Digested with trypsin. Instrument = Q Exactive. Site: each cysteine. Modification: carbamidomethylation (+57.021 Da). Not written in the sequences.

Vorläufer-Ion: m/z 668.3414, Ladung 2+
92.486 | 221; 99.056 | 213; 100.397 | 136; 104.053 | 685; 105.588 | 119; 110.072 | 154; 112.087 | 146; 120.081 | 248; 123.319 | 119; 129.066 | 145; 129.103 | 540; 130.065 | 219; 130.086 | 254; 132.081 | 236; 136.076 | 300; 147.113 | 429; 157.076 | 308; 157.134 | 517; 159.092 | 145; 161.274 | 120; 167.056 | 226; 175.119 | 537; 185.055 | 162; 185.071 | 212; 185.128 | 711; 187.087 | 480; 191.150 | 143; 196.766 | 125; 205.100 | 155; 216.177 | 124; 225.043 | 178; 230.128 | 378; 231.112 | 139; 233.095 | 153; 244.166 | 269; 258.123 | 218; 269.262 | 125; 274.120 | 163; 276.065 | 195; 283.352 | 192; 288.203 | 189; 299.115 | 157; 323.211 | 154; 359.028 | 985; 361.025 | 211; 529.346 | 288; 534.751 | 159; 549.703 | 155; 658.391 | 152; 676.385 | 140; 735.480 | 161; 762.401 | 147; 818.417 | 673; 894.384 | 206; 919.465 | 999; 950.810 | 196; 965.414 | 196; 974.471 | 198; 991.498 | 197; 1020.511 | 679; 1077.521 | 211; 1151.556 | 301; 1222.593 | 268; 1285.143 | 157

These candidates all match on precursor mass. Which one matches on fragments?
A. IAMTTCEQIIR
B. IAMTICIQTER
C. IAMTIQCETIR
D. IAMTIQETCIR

IAMTTCEQIIR, listed as A. Looking at matched b and y ions, we get 10 for A, 6 for B, 7 for C and 7 for D.

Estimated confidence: 0.99
Annotated peaks:
| m/z | ion |
|---|---|
| 104.05 | immonium M |
| 112.09 | immonium R-NH3 |
| 157.13 | a2 |
| 175.12 | y1 |
| 185.13 | b2 |
| 288.20 | y2 |
| 529.35 | y4 |
| 658.39 | y5 |
| 818.42 | y6 |
| 919.47 | y7 |
| 1020.51 | y8 |
| 1151.56 | y9 |
| 1222.59 | y10 |